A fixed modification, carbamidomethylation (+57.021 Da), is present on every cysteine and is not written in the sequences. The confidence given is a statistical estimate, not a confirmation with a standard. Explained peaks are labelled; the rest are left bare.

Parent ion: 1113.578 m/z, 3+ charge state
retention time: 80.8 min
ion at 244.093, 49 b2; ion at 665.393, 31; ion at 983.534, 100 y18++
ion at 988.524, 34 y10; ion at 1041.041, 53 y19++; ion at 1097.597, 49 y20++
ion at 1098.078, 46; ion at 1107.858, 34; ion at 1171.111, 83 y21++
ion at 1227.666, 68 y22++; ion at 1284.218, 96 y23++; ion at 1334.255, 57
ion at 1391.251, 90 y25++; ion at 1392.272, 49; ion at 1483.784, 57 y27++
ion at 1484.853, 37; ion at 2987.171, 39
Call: DQEGQDVLLFIDNIFRFTQAGSEVSALLGR
How sure: 0.90
Mods: none
Formula: C148H232N40O48
Theoretical neutral mass: 3337.6943 Da
Explained intensity: 70%
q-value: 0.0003
Order not shown by the fragments: D1-Q2, G4-Q5, D6-V7, N13-A20, G21-R30

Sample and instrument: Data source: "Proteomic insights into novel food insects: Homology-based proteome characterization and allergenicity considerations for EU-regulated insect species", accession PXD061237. Six edible insect species were profiled by nanoflow LC-MS/MS to build homology-based protein databases and detect allergens. The design compares species rather than treatments. Recorded for this sample: material: dried whole insect powder. Cleavage enzyme: trypsin. Mass spectrometer: Q Exactive HF.